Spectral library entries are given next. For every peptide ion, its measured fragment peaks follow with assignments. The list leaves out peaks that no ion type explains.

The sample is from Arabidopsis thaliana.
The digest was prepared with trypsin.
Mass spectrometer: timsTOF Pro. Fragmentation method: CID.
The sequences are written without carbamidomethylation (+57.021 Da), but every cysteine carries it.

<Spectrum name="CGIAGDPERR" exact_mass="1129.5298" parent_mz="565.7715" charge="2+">
<x>218.0642 331.1493 331.2230 384.1695 402.1898 457.2499 540.2996 556.2337 557.3260 574.2373 654.3389 711.3456 729.3681 783.3813 800.4002 970.5288</x>
<RelativeIntensity>9 39 20 16 17 10 46 9 100 16 14 47 14 49 12 12</RelativeIntensity>
<ion>"b2+" "b3+" "y2+" "b4-H2O+" "b4+" "y8++" "y4-NH3+" "b6-H2O+" "y4+" "b6+" "y5-H2O+" "y6-H2O+" "y6+" "y7-NH3+" "y7+" "y9+"</ion>
</Spectrum>
Match probability: 99%

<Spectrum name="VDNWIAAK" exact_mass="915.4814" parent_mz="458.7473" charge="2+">
<x>289.1912 414.2169 529.2501 588.3585 702.4026 799.4202 817.4319</x>
<RelativeIntensity>24 47 21 46 98 40 100</RelativeIntensity>
<ion>"y3+" "int NWI" "int DNWI" "y5+" "y6+" "y7-H2O+" "y7+"</ion>
</Spectrum>
Match probability: 95%